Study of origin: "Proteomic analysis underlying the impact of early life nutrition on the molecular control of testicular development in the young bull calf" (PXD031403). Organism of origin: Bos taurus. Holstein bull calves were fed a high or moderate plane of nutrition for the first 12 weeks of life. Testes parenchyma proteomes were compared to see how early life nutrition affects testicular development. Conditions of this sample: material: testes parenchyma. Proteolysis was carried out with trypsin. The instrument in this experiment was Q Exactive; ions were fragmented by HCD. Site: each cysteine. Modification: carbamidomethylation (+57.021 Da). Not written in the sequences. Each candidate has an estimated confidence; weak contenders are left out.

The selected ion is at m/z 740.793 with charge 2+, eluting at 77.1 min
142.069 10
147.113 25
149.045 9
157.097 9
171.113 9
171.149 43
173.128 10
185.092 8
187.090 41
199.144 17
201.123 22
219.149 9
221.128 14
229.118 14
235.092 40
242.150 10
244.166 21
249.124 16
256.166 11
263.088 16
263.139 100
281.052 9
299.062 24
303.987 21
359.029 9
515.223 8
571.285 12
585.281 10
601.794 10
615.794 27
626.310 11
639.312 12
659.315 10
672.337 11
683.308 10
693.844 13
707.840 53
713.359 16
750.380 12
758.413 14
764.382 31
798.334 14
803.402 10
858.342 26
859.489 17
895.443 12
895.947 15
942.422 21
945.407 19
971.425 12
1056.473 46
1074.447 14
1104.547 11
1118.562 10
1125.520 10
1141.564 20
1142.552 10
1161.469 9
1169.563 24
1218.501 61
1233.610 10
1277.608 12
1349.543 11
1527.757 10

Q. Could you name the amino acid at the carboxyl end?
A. Residue: lysine (K).

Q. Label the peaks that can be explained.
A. y1 +K = 147.113, y5 = 683.308, y6 +D = 798.334, y7 +F = 945.407, y8 +E = 1074.447, y9 +S = 1161.469, y10 +G = 1218.501, y11 +M = 1349.543, b2 +MM = 263.088, a2 = 235.092

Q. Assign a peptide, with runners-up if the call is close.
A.
* MMGSEFDFEEMK (near certain)

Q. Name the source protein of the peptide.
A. Rab GDP dissociation inhibitor beta (GDI2, P50397), residues 424 to 435.